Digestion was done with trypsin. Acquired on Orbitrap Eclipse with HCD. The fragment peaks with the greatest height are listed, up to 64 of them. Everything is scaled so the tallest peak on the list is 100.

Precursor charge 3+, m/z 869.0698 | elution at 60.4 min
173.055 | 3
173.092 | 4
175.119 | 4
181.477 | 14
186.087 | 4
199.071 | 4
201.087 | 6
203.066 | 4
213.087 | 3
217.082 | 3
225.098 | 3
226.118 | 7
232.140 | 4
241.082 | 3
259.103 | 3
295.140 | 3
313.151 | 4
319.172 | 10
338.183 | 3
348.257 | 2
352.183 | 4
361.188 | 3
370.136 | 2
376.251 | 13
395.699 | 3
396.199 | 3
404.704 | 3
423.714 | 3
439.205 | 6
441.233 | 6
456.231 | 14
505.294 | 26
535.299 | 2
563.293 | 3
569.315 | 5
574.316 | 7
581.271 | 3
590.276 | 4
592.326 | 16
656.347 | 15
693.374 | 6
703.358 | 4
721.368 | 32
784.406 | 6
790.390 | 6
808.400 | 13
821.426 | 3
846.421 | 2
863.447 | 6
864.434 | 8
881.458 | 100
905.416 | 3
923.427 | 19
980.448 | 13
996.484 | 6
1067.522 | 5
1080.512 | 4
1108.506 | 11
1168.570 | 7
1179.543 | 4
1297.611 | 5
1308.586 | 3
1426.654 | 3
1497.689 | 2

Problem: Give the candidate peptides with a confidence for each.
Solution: [TMTpro]-AESESDGQAEETADPQSLHSGR
Posterior probability: 0.99

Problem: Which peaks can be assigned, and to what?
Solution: 173.055 [int DG], 173.092 [int TA], 175.119 [y_1], 186.087 [int GQ], 199.071 [int ES-H2O], 201.087 [int AE], 203.066 [int SD], 213.087 [int DP], 217.082 [int ES], 225.098 [int HS], 226.118 [int PQ], 232.140 [y_2], 295.140 [int PQS-H2O], 313.151 [int PQS], 319.172 [y_3], 338.183 [int SLH], 348.257 [a_1], 376.251 [b_1], 439.205 [y_4-NH3], 441.233 [y_8^2+], 456.231 [y_4], 505.294 [b_2], 563.293 [int PQSLH], 569.315 [y_5], 574.316 [b_3-H2O], 592.326 [b_3], 656.347 [y_6], 693.374 [a_4], 703.358 [b_4-H2O], 721.368 [b_4], 784.406 [y_7], 790.390 [b_5-H2O], 808.400 [b_5], 863.447 [y_8-H2O], 864.434 [y_8-NH3], 881.458 [y_8], 905.416 [b_6-H2O], 923.427 [b_6], 980.448 [b_7], 996.484 [y_9], 1067.522 [y_10], 1080.512 [a_8], 1108.506 [b_8], 1168.570 [y_11], 1179.543 [b_9], 1297.611 [y_12], 1308.586 [b_10], 1426.654 [y_13], 1497.689 [y_14]

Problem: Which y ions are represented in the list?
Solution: y1, y2, y3, y4, y5, y6, y7, y8, y9, y10, y11, y12, y13 and y14.

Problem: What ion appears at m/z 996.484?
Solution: mz=996.484; ion=y_9; description=the last 9 residues (DPQSLHSGR), charge 1+

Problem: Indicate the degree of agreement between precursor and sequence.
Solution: Against the calculated m/z of 869.0693, the error is +0.6 ppm.